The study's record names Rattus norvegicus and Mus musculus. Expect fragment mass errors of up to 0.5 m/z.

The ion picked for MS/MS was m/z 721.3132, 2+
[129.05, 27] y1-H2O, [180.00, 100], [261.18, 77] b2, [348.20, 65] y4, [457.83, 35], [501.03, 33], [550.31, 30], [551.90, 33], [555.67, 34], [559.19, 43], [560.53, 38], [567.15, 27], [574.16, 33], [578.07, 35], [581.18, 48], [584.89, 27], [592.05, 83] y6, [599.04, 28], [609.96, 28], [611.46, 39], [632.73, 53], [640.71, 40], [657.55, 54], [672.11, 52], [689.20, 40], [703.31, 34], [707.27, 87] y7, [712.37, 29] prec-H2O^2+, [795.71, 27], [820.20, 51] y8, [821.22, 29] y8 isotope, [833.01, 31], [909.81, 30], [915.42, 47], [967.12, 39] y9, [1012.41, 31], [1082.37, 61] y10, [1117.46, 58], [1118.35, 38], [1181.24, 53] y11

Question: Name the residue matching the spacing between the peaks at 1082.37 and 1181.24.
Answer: A residue mass of 99.07, that of valine (V), matches the observed gap of 98.87.

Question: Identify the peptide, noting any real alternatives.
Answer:
- IM[Oxidation]VDM[Oxidation]LDEDGSGK (99%)

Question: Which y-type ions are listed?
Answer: y4, y6, y7, y8, y9, y10 and y11.